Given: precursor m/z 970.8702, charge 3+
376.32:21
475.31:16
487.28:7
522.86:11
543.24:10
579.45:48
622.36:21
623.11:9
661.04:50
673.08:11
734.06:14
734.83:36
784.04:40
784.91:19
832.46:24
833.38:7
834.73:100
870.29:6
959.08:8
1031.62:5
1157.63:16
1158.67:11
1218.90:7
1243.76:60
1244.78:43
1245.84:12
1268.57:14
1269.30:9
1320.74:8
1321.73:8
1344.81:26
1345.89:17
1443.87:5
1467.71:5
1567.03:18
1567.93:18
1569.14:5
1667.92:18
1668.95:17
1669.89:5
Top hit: (tmt)-EALPAFDAIYFVTPQSVDEIVK(tmt), probability 90%
Modified residues: a TMT 6/10/11-plex tag on the N-terminus and a TMT 6/10/11-plex tag on K22
Molecular formula: C131[13C]8H214N26[15N]2O39
Calculated mass: 2909.5832 Da
Precursor error: +1.9 ppm
Matched intensity: 82%
Bonds covered: 11 of 21
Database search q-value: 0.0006
Source protein: Uncharacterized protein (PAPYR_829, A0ABQ8UW42)
Location: 122-143
Order not fixed by the main ion series: E1-L3, P4-D7, P14-V17, D18-I20
Matched peaks:
834.73  b(13)++
1243.76  y(9)+
661.04  b(10)++
579.45  b(9)++
1244.78  y(9)+ isotope
784.04  b(12)++
734.83  b(11)++
1344.81  y(10)+
832.46  y(5)+
376.32  y(1)+
622.36  y(9)++ or b(4)-H2O+
1667.92  b(13)+
1345.89  y(10)+ isotope
1668.95  b(13)+ isotope
1157.63  b(9)+
475.31  y(2)+
673.08  y(10)++
522.86  b(8)++
1158.67  b(9)+ isotope
543.24  b(3)+
1320.74  b(10)+
1321.73  b(10)+ isotope
833.38  y(5)+ isotope
487.28  b(7)++
1218.90  b(20)++
1443.87  y(11)+
1467.71  b(11)+

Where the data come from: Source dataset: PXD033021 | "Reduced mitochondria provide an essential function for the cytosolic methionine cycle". The sample is from Paratrimastix pyriformis. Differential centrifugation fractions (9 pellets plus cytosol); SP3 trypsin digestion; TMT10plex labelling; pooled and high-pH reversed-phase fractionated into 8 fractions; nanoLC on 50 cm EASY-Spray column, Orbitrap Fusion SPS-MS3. Sample conditions: material: cells; tmt channels: differential centrifugation subcellular fractions (LOPIT). The digesting enzyme was trypsin. Mass spectrometer Orbitrap Fusion, fragmentation CID. Low-resolution MS/MS; allow 0.5 m/z on fragment masses.